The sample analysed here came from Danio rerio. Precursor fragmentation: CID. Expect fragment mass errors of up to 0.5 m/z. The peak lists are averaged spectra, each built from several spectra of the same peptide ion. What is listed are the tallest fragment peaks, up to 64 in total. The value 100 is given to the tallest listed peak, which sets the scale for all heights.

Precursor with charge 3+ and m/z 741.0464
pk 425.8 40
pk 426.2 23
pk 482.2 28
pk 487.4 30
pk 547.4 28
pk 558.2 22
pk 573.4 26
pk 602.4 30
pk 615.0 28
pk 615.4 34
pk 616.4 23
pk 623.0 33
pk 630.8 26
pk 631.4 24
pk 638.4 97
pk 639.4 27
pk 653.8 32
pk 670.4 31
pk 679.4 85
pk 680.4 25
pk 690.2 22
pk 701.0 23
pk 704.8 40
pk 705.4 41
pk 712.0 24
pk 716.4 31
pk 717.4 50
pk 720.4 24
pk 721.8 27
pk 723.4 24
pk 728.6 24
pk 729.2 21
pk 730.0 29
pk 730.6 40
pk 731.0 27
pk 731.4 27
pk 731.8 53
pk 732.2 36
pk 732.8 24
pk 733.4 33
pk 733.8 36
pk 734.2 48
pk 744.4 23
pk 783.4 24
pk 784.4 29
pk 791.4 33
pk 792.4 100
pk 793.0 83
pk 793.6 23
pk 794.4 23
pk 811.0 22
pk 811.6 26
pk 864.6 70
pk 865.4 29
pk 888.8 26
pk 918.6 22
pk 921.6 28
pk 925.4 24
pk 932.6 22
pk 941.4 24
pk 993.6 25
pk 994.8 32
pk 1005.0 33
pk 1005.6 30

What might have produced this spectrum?
  VIGRPDPPEGPLEFDDIQAR (very high, 99%)

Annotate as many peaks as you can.
792.4 is y14²⁺, 638.4 is b6, 679.4 is b13²⁺, 864.6 is y7, 717.4 is y6, 1005.0 is y18²⁺, 487.4 is y4, 602.4 is y5 or y10²⁺, 865.4 is y7 13C, 615.0 is b12²⁺, 639.4 is b6 13C, 630.8 is y11²⁺, 993.6 is y8, 426.2 is b4